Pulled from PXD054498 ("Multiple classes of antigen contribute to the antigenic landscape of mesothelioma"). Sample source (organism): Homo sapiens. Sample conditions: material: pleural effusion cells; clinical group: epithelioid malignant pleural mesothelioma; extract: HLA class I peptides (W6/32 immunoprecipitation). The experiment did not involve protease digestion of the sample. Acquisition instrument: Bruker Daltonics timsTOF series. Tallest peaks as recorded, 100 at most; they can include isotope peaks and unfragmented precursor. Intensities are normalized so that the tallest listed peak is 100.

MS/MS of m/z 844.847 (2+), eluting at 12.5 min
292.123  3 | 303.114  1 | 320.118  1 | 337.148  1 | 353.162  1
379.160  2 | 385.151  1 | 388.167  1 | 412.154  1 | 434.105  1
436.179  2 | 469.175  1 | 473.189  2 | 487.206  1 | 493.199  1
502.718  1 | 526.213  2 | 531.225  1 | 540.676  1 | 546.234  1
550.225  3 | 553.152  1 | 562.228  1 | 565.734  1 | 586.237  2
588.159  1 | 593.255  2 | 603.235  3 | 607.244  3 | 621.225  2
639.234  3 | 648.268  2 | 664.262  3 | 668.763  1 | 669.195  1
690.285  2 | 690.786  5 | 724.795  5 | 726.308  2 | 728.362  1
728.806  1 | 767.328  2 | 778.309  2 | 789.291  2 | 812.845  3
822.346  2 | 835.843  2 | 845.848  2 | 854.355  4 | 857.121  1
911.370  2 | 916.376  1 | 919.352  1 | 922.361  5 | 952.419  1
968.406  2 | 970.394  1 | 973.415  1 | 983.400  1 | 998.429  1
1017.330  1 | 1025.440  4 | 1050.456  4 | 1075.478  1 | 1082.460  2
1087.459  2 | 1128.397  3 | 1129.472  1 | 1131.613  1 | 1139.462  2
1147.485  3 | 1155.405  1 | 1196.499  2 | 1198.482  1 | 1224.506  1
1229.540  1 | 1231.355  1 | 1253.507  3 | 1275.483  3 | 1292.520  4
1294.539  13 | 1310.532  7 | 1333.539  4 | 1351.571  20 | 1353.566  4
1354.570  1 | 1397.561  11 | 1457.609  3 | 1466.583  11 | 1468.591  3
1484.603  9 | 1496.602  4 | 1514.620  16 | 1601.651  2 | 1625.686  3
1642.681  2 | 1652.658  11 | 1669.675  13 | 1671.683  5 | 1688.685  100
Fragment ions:
y2	292.12
y3	379.16
y4	436.18
y5	493.20
y6	550.23
y7	607.24
y8	664.26
y10	778.31
y12	922.36
y13	1050.46
y15	1294.54
y16	1351.57
y17	1514.62
y18	1601.65
b6	639.23
b7	767.33
b8	854.36
b9	911.37
b10	968.41
b11	1025.44
b12	1082.46
b13	1139.46
b14	1196.50
b15	1253.51
b16	1310.53
b17	1397.56
b18	1484.60
y16-H2O	1333.54
y17-H2O	1496.60
b3-H2O	320.12
b6-H2O	621.23
b13-CH4SO	1075.48
b16-H2O	1292.52
b17-H2O++	690.29
b17-NH3++	690.79
b18-H2O	1466.58
precursor-CH4SO++	812.85
precursor-H2O++	835.84
precursor	1688.69
Possible sequences:
  SSYGPM[Oxidation]KSGGGGGGGGSSW	0.99
Modified residues: oxidation on M6 | Backbone bonds with an ion: 17 of 18 | Protein match: Heterogeneous nuclear ribonucleoprotein A0 (HNRNPA0, Q13151) | Position in protein: 263-281 | Observed mass: 1687.679 Da